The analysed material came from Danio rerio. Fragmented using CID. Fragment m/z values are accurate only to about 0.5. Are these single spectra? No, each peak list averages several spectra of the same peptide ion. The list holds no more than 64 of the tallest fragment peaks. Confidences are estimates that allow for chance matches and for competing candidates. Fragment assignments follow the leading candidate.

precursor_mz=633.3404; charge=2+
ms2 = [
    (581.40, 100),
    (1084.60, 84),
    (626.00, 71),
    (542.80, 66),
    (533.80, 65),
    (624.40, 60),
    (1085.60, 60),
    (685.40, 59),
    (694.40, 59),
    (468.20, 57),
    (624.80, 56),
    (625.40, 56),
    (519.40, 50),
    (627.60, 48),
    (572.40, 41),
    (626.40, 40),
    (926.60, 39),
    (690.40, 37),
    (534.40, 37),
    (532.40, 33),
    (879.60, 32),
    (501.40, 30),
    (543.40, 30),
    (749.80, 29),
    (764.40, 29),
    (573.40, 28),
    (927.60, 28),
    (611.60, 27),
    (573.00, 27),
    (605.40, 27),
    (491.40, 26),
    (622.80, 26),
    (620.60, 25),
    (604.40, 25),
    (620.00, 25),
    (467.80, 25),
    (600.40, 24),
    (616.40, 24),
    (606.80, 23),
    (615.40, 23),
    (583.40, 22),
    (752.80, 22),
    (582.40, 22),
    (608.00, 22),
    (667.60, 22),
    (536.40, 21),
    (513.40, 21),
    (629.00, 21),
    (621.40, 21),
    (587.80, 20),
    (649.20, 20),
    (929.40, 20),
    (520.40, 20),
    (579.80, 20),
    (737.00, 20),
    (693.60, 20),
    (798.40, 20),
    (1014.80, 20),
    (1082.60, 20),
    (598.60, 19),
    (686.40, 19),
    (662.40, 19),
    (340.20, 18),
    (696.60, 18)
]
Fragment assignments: {"340.20": "y3", "468.20": "y4", "501.40": "b6", "572.40": "b7", "581.40": "y5", "582.40": "y5 13C", "624.40": "prec-H2O^2+", "685.40": "b8", "686.40": "b8 13C", "694.40": "y6", "798.40": "b9", "879.60": "y9", "926.60": "b10", "927.60": "b10 13C", "1084.60": "b12", "1085.60": "b12 13C"}
Putative peptide: LSSVGGAILQSAY
Conf.: 99%
Alternative assignments: nothing close
PTMs: none | Calculated monoisotopic mass: 1264.6663 Da | Share of listed intensity explained: 34% | Cleavages seen: 7 of 12 | Order not fixed by the main ion series: L1-V4, S11-A12